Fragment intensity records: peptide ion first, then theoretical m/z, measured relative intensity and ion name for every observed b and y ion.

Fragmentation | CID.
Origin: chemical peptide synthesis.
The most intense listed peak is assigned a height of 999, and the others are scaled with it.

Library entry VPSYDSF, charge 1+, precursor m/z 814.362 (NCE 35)
[253.118,30] y2;[284.160,60] b3;[368.145,20] y3;[447.224,160] b4;[531.209,70] y4;[562.251,999] b5
[618.241,40] y5;[649.283,430] b6;[715.293,899] y6

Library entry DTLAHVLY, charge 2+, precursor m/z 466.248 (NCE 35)
[182.081,40] y1;[217.082,539] b2;[295.165,50] y2;[330.166,230] b3;[358.211,70] y6^2;[375.711,10] b7^2
[401.203,180] b4;[531.293,300] y4;[602.330,460] y5;[637.330,60] b6;[715.414,999] y6;[750.414,80] b7

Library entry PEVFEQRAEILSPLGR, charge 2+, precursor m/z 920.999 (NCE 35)
[326.171,30] b3;[442.277,100] y4;[442.764,10] y8^2;[473.239,10] b4;[529.309,110] y5;[543.764,20] b9^2
[556.333,40] y10^2;[600.306,30] b10^2;[602.282,40] b5;[620.362,410] y11^2;[642.393,110] y6;[656.848,20] b11^2
[684.883,20] y12^2;[700.364,20] b12^2;[730.341,30] b6;[748.891,20] b13^2;[755.477,350] y7;[758.418,40] y13^2
[805.433,40] b14^2;[807.952,999] y14^2;[833.944,30] b15^2;[872.473,90] y15^2;[884.520,150] y8;[886.442,100] b7
[955.557,180] y9;[957.479,30] b8;[1086.521,250] b9;[1111.658,20] y10;[1199.605,80] b10;[1239.717,40] y11
[1312.690,130] b11;[1399.722,130] b12;[1609.858,20] b14;[1666.880,60] b15

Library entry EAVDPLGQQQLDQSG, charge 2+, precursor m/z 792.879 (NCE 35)
[300.155,30] b3;[406.157,50] y4;[415.182,70] b4;[512.235,30] b5;[519.241,50] y5;[625.319,150] b6
[647.299,180] y6;[682.341,70] b7;[775.358,999] y7;[810.399,140] b8;[903.417,50] y8;[938.458,50] b9
[960.438,110] y9;[1066.516,80] b10;[1170.575,130] y11;[1179.600,170] b11;[1285.602,100] y12;[1294.627,50] b12
[1422.686,20] b13

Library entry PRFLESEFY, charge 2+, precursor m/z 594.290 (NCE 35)
[182.081,140] y1;[254.161,60] b2;[322.182,10] b5^2;[329.150,490] y2;[365.698,30] b6^2;[401.230,20] b3
[430.219,190] b7^2;[458.192,20] y3;[503.753,969] b8^2;[514.314,170] b4;[545.224,80] y4;[545.764,30] y8^2
[643.356,470] b5;[674.267,40] y5;[730.388,120] b6;[859.431,999] b7;[934.419,30] y7;[1006.499,609] b8

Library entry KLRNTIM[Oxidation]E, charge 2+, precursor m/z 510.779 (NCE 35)
[148.060,25] y1;[295.096,687] y2;[363.735,175] b6^2;[390.189,25] y6^2;[398.287,100] b3;[408.180,62] y3
[437.252,912] b7^2;[446.731,262] y7^2;[613.378,75] b5;[623.271,25] y5;[726.462,999] b6;[779.372,137] y6
[873.497,37] b7;[892.456,225] y7

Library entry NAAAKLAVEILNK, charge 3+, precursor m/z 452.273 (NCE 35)
[147.113,80] y1;[186.087,30] b2;[228.632,70] b5^2;[244.166,130] y4^2;[257.124,10] b3;[261.156,290] y2
[285.174,130] b6^2;[308.687,100] y5^2;[320.692,470] b7^2;[328.162,40] b4;[358.221,579] y6^2;[370.227,539] b8^2
[374.240,559] y3;[393.740,110] y7^2;[434.748,999] b9^2;[456.257,40] b5;[487.324,539] y4;[491.290,220] b10^2
[514.329,60] y9^2;[547.832,220] b11^2;[569.341,350] b6;[585.366,70] y11^2;[604.854,80] b12^2;[616.366,959] y5
[620.885,200] y12^2;[640.378,490] b7;[715.435,450] y6;[739.446,220] b8;[786.472,70] y7;[868.489,80] b9
[899.556,20] y8;[981.573,30] b10

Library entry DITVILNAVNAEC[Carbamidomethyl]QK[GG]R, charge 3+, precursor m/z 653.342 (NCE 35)
[229.118,90] b2;[330.166,100] b3;[353.177,110] y4^2;[417.257,20] y2;[417.698,20] y5^2;[429.234,120] b4
[453.217,50] y6^2;[510.238,110] y7^2;[542.318,160] b5;[545.315,20] y3;[559.772,150] y8^2;[595.291,70] y9^2
[705.346,50] y4;[708.854,739] y11^2;[765.396,859] y12^2;[769.445,10] b7;[814.930,539] y13^2;[834.389,30] y5
[840.483,30] b8;[865.454,999] y14^2;[892.454,10] b15^2;[905.426,40] y6;[921.996,20] y15^2;[939.551,10] b9
[1019.469,40] y7;[1253.674,10] b12

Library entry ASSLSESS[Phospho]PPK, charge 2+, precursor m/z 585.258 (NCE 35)
[244.166,70] y2;[246.108,40] b3;[298.128,10] y5^2;[341.218,679] y3;[359.193,130] b4;[362.649,20] y6^2
[406.165,40] y7^2;[446.225,130] b5;[462.707,120] y8^2;[506.223,370] y9^2;[508.217,370] y4;[549.739,140] y10^2
[595.249,190] y5;[662.299,70] b7;[724.291,290] y6;[811.323,999] y7;[829.298,70] b8;[924.407,150] y8
[926.350,70] b9;[1011.439,150] y9;[1023.403,60] b10